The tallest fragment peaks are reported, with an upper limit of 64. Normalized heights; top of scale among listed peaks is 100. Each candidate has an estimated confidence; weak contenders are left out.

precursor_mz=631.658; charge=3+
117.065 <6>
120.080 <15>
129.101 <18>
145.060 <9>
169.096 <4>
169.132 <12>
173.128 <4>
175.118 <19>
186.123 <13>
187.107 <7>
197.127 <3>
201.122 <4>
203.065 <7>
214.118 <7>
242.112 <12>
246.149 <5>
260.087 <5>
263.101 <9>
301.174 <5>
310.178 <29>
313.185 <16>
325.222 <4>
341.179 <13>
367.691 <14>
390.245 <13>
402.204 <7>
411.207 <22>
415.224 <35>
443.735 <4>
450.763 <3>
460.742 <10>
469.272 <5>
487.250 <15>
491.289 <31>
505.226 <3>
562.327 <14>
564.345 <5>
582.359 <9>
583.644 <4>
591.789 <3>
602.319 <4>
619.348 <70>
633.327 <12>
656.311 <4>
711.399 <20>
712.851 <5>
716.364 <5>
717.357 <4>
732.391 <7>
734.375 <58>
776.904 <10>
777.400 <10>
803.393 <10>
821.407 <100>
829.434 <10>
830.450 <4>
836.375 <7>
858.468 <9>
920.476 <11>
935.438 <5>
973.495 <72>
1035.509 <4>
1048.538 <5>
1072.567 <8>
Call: SGPVKLEFDVSDGATSKR
Conf.: 0.99
Modifications: none
Calculated monoisotopic mass: 1891.9640 Da
Intensity explained: 85%
Cleavages seen: 15 of 17
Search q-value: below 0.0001
Taxon: Homo sapiens
Measured neutral mass: 1891.952 Da
Peak annotations: a2 at 117.065, imm. F at 120.080, b2 at 145.060, int VS-H2O at 169.096, int PV-CO at 169.132, y1 at 175.118, int VS at 187.107, int PV at 197.127, int SD at 203.065, a3 at 214.118, b3 at 242.112, y4²⁺ at 246.149, int SDG at 260.087, int FD at 263.101, y6-H2O²⁺ at 301.174, y6²⁺ at 310.178, a4 at 313.185, int PVK at 325.222, b4 at 341.179, y7²⁺ at 367.691, y3 at 390.245, y8-H2O²⁺ at 402.204, y8²⁺ at 411.207, y9²⁺ at 460.742, b5 at 469.272, b9²⁺ at 487.250, y4 at 491.289, int LEFD at 505.226, y5 at 562.327, b6-H2O at 564.345, b6 at 582.359, y16³⁺ at 583.644, y11²⁺ at 591.789, y6-NH3 at 602.319, y6 at 619.348, y12²⁺ at 656.311, b7 at 711.399, y13²⁺ at 712.851, y7-H2O at 716.364, y7 at 734.375, y14²⁺ at 776.904, y14²⁺ M+1 at 777.400, y8-H2O at 803.393, y8 at 821.407, b8 at 858.468, y9 at 920.476, b9 at 973.495, y10 at 1035.509, b10 at 1072.567

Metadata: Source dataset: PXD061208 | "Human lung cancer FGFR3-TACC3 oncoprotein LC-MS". This one is from Homo sapiens. Recorded for this sample: strain: A549; material: cell lysate immunoprecipitate; extract: anti-FLAG immunoprecipitation. Digestion of the proteins employed trypsin. MS instrument: Orbitrap Exploris 480 | fragmentation: HCD.